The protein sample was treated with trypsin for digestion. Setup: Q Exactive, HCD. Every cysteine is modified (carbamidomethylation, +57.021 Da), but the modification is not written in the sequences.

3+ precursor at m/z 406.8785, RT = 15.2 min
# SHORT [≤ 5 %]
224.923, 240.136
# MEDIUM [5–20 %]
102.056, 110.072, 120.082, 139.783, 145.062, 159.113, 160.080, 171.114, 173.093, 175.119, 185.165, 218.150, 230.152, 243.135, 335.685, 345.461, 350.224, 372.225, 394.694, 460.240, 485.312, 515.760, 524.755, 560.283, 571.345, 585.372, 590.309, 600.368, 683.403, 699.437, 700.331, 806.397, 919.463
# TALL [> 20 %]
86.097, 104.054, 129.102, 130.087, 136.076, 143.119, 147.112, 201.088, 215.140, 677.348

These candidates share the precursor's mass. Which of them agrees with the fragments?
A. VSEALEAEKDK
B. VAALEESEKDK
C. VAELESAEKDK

VAELESAEKDK, listed as C.

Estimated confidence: 0.99
Assignments:
y1 147.112
y5 590.309
y6 677.348
y7 806.397
y8 919.463
y8²⁺ 460.240
y9²⁺ 524.755
y10²⁺ 560.283
b2 171.114
y1-H2O 129.102
y1-NH3 130.087
y3-H2O 372.225
y7-H2O²⁺ 394.694
y9-H2O²⁺ 515.760
a2 143.119
immonium L/I 86.097
immonium E 102.056